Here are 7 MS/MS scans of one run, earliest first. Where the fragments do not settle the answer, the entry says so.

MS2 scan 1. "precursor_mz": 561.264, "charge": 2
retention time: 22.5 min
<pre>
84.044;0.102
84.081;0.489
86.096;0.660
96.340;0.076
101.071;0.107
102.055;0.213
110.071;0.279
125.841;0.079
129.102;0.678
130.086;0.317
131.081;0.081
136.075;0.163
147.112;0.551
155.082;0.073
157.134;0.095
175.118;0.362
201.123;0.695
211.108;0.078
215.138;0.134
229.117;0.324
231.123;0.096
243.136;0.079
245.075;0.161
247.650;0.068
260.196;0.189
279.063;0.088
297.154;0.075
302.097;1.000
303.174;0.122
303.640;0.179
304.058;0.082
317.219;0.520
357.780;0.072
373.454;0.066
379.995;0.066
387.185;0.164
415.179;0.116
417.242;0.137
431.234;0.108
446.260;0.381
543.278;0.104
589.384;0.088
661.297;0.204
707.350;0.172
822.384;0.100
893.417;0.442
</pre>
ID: VEADM[Dioxidation]IQQR
Certainty: 90%
Assigned peaks:
m/z 84.044: immonium E-H2O
m/z 86.096: immonium L/I
m/z 101.071: immonium Q
m/z 102.055: immonium E
m/z 175.118: y1
m/z 201.123: a2
m/z 211.108: b2-H2O
m/z 229.117: b2
m/z 303.174: y2
m/z 387.185: a4
m/z 415.179: b4
m/z 431.234: y3
m/z 707.350: y5
m/z 822.384: y6
m/z 893.417: y7

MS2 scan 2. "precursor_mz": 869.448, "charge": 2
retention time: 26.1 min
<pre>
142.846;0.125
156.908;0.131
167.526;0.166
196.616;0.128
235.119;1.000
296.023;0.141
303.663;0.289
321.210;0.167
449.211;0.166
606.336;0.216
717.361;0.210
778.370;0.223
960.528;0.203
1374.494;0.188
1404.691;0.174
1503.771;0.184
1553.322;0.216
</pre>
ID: PHVDITDPEKPHQPK
Certainty: 90%
Assigned peaks:
m/z 235.119: b2
m/z 449.211: b4
m/z 606.336: y5
m/z 717.361: internal PEKPHQ
m/z 778.370: b7
m/z 960.528: y8
m/z 1404.691: y12
m/z 1503.771: y13

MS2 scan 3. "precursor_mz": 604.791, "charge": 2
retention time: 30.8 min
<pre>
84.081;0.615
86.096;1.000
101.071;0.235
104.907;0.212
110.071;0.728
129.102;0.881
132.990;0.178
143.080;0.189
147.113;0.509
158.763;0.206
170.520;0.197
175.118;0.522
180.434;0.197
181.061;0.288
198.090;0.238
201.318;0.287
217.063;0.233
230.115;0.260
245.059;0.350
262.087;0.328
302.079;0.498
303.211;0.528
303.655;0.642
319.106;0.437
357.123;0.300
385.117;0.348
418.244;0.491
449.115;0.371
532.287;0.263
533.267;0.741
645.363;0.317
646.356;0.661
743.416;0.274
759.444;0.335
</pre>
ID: M[Oxidation]NGMLLN[Deamidated]DRK
Certainty: 98%
Assigned peaks:
m/z 84.081: immonium K-NH3
m/z 86.096: immonium L/I
m/z 129.102: y1-H2O
m/z 147.113: y1
m/z 245.059: b2-NH3
m/z 262.087: b2
m/z 302.079: b3-NH3
m/z 303.211: y2
m/z 319.106: b3
m/z 418.244: y3
m/z 533.267: y4
m/z 646.356: y5
m/z 759.444: y6

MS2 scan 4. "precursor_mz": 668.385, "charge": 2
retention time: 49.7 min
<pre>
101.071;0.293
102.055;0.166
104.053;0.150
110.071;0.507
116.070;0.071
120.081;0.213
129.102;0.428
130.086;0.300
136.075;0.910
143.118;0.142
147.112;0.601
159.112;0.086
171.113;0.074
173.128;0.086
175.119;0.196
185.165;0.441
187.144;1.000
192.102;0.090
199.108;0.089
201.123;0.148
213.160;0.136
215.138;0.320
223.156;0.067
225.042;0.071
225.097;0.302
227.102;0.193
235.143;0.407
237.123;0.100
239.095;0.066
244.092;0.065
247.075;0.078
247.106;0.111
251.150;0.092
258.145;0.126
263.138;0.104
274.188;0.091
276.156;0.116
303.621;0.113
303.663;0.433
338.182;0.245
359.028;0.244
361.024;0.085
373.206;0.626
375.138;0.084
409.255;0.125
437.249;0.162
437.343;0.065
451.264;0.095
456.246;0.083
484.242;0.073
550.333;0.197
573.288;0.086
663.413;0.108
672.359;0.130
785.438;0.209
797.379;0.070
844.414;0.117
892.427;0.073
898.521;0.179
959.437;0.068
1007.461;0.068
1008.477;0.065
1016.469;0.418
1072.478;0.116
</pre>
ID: IVSHLLVAEPEK selected as M+1
Certainty: 99%
Assigned peaks:
m/z 102.055: immonium E
m/z 110.071: immonium H
m/z 129.102: y1-H2O
m/z 130.086: y1-NH3
m/z 147.112: y1
m/z 185.165: a2
m/z 213.160: b2
m/z 258.145: y2-H2O
m/z 276.156: y2
m/z 338.182: internal SHL
m/z 373.206: y3
m/z 409.255: a4
m/z 437.249: b4
m/z 451.264: internal SHLL
m/z 484.242: y4-H2O
m/z 550.333: b5
m/z 573.288: y5
m/z 663.413: b6
m/z 672.359: y6
m/z 785.438: y7
m/z 898.521: y8

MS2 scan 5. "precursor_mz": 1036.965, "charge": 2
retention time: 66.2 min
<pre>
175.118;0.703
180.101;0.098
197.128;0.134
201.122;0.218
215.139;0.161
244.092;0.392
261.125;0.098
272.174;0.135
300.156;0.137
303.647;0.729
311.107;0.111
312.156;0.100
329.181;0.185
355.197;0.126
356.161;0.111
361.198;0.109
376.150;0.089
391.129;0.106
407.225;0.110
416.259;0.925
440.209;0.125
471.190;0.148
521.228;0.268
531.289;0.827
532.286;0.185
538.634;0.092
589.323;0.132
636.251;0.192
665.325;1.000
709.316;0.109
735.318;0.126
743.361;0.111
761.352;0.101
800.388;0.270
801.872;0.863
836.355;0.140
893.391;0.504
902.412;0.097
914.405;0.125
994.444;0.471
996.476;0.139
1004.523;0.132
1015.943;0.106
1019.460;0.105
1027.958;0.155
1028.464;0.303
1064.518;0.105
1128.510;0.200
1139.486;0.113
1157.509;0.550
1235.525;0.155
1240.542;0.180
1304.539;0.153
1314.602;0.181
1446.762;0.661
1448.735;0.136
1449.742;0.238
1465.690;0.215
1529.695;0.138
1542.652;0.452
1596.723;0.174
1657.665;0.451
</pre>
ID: C[Pyro-carbamidomethyl]LVDASDTSQGRGPDDLQR
Certainty: 40%
Alternatives: another sequence or form (60%)
Assigned peaks:
m/z 175.118: y1
m/z 356.161: b3
m/z 416.259: y3
m/z 471.190: b4
m/z 531.289: y4
m/z 665.325: y12 2+
m/z 743.361: y6
m/z 800.388: y7
m/z 801.872: y15 2+
m/z 996.476: y9-NH3
m/z 1027.958: p-H2O 2+
m/z 1028.464: p-NH3 2+
m/z 1542.652: b15
m/z 1657.665: b16

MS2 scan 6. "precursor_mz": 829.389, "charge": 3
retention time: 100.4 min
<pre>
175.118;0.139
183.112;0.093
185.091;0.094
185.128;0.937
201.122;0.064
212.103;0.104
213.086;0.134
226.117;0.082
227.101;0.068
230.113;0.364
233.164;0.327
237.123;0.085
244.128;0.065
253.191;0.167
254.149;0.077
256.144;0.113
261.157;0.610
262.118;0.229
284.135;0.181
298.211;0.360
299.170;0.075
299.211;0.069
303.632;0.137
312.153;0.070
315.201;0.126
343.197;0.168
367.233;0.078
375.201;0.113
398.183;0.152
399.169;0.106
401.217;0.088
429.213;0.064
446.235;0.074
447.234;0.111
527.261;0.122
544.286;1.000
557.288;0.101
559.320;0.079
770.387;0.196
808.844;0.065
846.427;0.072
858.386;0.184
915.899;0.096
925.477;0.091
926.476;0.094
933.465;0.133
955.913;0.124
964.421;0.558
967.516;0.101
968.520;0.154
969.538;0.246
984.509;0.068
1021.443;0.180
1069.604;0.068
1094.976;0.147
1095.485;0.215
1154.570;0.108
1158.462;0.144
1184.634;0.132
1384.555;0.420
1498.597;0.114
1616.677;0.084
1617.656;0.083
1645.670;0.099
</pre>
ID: LALFNPDVC[Carbamidomethyl]WDRN[Deamidated]NPEPWNK
Certainty: 40%
Alternatives: LALFNPDVC[Carbamidomethyl]WDRNN[Deamidated]PEPWNK (35%); another sequence or form (25%)
Assigned peaks for the first candidate:
m/z 185.091: internal PD-CO
m/z 185.128: b2
m/z 212.103: internal NP
m/z 213.086: internal PD
m/z 227.101: internal PE
m/z 244.128: y2-NH3
m/z 261.157: y2
m/z 262.118: internal FN
m/z 298.211: b3
m/z 312.153: internal PDV
m/z 375.201: internal LFN
m/z 398.183: internal PWN
m/z 447.234: y3
m/z 527.261: y4-NH3
m/z 544.286: y4
m/z 559.320: b5
m/z 770.387: y6
m/z 808.844: y12 2+
m/z 858.386: y13 2+
m/z 915.899: y14 2+
m/z 955.913: y15-NH3 2+
m/z 964.421: y15 2+
m/z 1021.443: y16 2+
m/z 1094.976: y17 2+
m/z 1095.485: y17 2+ iso1
m/z 1616.677: y12

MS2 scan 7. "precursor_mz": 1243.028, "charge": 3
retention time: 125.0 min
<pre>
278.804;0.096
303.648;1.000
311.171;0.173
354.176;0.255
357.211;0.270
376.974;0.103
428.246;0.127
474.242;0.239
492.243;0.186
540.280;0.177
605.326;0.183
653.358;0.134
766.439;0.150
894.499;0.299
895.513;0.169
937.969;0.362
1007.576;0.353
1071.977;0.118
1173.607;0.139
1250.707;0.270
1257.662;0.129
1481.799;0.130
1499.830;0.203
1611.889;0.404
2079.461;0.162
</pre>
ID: GGINTYIPLISLPLVPGFPYPTAATTAAAFRGAHLR selected as M+3
Certainty: 30%
Alternatives: another sequence or form (70%)
Assigned peaks:
m/z 1611.889: y16

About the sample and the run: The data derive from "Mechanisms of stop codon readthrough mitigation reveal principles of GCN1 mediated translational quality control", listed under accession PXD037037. The study covers Caenorhabditis elegans and Homo sapiens. The sample was digested using trypsin. Instrument = Q Exactive HF; fragmentation = HCD.